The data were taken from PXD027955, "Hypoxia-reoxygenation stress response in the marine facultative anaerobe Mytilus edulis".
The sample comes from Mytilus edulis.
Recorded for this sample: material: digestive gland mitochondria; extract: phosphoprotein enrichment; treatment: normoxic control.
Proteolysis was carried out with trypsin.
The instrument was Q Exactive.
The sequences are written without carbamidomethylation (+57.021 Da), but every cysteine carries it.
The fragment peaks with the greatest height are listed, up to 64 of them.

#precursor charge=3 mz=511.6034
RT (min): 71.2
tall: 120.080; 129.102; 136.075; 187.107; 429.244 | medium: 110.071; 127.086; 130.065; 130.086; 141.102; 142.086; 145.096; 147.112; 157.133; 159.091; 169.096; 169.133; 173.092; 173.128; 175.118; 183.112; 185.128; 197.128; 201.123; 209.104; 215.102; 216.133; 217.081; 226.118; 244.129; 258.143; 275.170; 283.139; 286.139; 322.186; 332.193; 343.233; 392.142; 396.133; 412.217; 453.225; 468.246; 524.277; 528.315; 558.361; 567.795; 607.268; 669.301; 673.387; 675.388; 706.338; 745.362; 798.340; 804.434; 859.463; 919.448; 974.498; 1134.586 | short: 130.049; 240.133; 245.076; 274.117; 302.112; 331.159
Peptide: DVAISKDEFVPGQK (prob. 0.99)
PTMs: none | Elemental formula: C68H109N17O23 | Calculated monoisotopic mass: 1531.7882 Da | Error: +0.1 ppm | Share of listed intensity explained: 52% | Cleavages seen: 12 of 13 | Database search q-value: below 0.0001 | Species: Mytilus edulis
Explained peaks: immonium F 120.080; y1-H2O 129.102; y1-NH3 130.086; y1 147.112; a2 187.107; b2 215.102; a3 258.143; y2 275.170; internal-PGQ 283.139; b3 286.139; internal-SKD 331.159; y3 332.193; internal-DEF 392.142; y4-NH3 412.217; y4 429.244; b5-H2O 468.246; y9^2 524.277; y5 528.315; y10^2 567.795; y6 675.388; y7 804.434; y8 919.448; y10 1134.586